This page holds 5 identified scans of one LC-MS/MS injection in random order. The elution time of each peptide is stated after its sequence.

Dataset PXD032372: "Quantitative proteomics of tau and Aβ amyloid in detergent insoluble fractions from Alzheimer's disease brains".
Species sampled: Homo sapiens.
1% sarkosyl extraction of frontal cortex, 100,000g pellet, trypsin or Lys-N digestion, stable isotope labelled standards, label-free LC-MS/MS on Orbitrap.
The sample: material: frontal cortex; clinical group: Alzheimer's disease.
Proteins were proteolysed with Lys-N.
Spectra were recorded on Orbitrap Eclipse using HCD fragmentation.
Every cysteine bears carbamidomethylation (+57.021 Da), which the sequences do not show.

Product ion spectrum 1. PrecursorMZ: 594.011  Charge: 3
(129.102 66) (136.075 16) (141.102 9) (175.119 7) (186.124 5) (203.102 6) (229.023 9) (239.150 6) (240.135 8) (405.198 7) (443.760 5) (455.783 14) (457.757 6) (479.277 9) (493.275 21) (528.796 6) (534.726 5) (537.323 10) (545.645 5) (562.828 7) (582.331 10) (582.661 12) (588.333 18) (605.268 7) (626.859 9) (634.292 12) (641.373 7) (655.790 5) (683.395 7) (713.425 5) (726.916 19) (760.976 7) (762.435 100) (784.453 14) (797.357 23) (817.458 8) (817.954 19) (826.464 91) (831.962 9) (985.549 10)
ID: KQASLQVDRLPQQIR (0.99)
Assignments: y1 = 175.119; b2-H2O = 239.150; b2-NH3 = 240.135; y7 2+ = 455.783; y9 2+ = 562.828; p-NH3 3+ = 588.333; y10 2+ = 626.859; y5 = 641.373; y11 2+ = 683.395; y12 2+ = 726.916; y13 2+ = 762.435; y14-H2O 2+ = 817.458; y14-NH3 2+ = 817.954; y14 2+ = 826.464
Retention time: 44.7 min

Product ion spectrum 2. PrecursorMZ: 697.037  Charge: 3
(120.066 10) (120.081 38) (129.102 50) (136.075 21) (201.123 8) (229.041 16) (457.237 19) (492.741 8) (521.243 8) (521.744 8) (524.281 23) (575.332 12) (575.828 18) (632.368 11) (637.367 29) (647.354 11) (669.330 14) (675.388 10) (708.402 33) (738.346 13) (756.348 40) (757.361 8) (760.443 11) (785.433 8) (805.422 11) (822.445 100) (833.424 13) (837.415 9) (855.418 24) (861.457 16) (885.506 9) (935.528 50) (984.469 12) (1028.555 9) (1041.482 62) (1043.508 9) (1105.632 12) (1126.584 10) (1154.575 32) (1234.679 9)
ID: KEQAPDSVEGLLNALRFTT (0.99)
Assignments: y1 = 120.066; immonium F = 120.081; b4 = 457.237; b9 2+ = 492.741; b10 2+ = 521.243; b10 2+ iso1 = 521.744; y4 = 524.281; y5 = 637.367; b6 = 669.330; y6 = 708.402; b7-H2O = 738.346; b7 = 756.348; y7-NH3 = 805.422; y7 = 822.445; b8-H2O = 837.415; b8 = 855.418; b16 2+ = 861.457; y8 = 935.528; b9 = 984.469; b10 = 1041.482; y10 = 1105.632; b11 = 1154.575; y11 = 1234.679
Retention time: 104.1 min

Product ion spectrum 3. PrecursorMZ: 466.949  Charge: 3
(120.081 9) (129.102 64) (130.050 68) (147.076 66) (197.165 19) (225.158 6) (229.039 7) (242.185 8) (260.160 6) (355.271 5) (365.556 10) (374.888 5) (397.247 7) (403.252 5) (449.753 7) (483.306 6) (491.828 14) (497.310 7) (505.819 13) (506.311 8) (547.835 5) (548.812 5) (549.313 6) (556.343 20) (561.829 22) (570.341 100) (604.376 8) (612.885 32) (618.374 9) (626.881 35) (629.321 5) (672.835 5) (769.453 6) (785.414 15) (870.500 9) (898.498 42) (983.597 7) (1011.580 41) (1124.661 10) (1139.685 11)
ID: KIIKERELELQ (0.99)
Assignments: y1-NH3 = 130.050; y1 = 147.076; b2-NH3 = 225.158; b2 = 242.185; y2 = 260.160; b3 = 355.271; b8-NH3 2+ = 497.310; b8 2+ = 505.819; b9-NH3 2+ = 561.829; b9 2+ = 570.341; b10-NH3 2+ = 618.374; b10 2+ = 626.881; b9 = 1139.685
Retention time: 35.7 min

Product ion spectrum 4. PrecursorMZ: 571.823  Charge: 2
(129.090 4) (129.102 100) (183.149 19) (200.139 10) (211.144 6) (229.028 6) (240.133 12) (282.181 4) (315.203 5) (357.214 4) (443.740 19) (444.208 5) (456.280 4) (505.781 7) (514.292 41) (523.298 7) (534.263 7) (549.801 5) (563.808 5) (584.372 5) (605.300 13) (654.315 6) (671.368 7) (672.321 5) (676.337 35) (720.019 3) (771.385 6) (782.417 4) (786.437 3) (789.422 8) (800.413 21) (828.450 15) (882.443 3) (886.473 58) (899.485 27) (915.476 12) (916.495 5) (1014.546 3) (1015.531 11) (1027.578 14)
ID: KVEVKEDAKP (0.99)
Assignments: b2-NH3 = 211.144; y3 = 315.203; b3 = 357.214; int KEDA = 444.208; b4 = 456.280; b9-NH3 2+ = 505.781; b9 2+ = 514.292; b5 = 584.372; y7 = 786.437; b7 = 828.450; b8 = 899.485; y8 = 915.476; y9 = 1014.546; b9 = 1027.578
Retention time: 18.8 min

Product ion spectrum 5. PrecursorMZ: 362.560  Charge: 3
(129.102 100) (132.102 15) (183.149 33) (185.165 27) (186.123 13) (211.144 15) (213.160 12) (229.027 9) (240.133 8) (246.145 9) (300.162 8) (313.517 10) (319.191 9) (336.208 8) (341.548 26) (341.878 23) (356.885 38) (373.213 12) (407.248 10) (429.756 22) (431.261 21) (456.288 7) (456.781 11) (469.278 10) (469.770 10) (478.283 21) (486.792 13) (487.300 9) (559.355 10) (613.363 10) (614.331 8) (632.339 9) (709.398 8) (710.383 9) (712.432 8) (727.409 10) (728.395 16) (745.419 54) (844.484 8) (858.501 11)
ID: KVLGEKGKNI (0.99)
Assignments: y1 = 132.102; b2-NH3 = 211.144; y2 = 246.145; p-NH3 3+ = 356.885; y7 2+ = 373.213; y8 2+ = 429.756; y4 = 431.261; b9-NH3 2+ = 469.278; y5 = 559.355; b7 = 712.432; y7-H2O = 727.409; y7-NH3 = 728.395; y7 = 745.419; y8 = 858.501
Retention time: 19.0 min